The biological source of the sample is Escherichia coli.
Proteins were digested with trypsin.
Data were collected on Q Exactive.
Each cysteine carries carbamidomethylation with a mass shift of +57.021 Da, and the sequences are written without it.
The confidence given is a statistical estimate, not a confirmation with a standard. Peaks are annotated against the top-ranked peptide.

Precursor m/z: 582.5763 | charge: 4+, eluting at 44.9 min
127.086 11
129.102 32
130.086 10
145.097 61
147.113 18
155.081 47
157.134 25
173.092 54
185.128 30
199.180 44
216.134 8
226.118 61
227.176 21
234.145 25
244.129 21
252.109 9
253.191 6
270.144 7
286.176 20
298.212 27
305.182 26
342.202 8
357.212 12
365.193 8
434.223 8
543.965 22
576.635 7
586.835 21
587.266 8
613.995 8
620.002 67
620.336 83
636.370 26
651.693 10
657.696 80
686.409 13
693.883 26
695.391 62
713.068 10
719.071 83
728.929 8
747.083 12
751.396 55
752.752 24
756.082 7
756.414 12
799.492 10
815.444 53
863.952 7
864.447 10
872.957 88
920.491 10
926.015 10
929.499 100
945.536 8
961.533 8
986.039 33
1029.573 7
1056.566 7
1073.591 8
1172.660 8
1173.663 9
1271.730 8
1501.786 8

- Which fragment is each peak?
  y(1)+ 147.113
y(2)+ 234.145
y(3)+ 305.182
y(4)+ 434.223
y(8)+ 945.536
y(9)+ 1073.591
y(10)+ 1172.660
y(10)++ 586.835
y(11)+ 1271.730
y(11)++ 636.370
y(12)++ 693.883
y(13)+ 1501.786
y(13)++ 751.396
y(14)++ 815.444
y(14)+++ 543.965
y(15)++ 872.957
y(16)++ 929.499
y(16)+++ 620.002
y(17)++ 986.039
y(17)+++ 657.696
y(18)+++ 695.391
y(19)+++ 719.071
y(20)+++ 752.752
b(2)+ 173.092
b(3)+ 244.129
b(4)+ 357.212
b(10)+ 1056.566
y(1)-H2O+ 129.102
y(1)-NH3+ 130.086
y(15)-H2O++ 863.952
y(15)-NH3++ 864.447
y(16)-H2O++ 920.491
b(2)-H2O+ 155.081
b(3)-H2O+ 226.118
a(2)+ 145.097
a(3)+ 216.134
int(AL-CO) 157.134
int(AL) 185.128
int(LI-CO) 199.180
int(LI) 227.176
int(TAL) 286.176
int(ALI) 298.212
int(ILD) 342.202
y(16)+++ iso1 620.336
y(10)+ iso1 1173.663

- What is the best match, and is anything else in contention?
  ATALILDKDDVVQLREIEASK (very high, 99%)

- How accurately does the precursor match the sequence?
  Referenced to the computed m/z of 582.5759, the error is +0.7 ppm.